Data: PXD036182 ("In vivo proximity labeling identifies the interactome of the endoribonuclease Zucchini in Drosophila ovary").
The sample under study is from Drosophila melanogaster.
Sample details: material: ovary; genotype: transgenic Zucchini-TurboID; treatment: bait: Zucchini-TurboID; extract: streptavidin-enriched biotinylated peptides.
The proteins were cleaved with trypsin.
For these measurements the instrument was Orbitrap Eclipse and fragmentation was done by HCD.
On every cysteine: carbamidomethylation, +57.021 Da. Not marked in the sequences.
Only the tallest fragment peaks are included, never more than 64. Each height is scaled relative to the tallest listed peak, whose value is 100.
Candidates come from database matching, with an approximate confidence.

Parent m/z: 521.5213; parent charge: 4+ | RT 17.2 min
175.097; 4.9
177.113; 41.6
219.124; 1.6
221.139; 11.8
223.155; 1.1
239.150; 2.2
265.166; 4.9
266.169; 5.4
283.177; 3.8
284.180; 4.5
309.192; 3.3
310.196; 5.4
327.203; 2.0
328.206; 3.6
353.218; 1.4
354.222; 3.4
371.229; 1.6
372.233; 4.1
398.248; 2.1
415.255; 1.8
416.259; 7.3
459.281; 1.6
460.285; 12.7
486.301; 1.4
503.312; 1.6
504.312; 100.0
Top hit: YIMESGAKGCEVVVSGKLR
Match probability: 60%
Measured neutral mass: 2082.056 Da
Marked peaks:
y7-NH3 2+: 371.229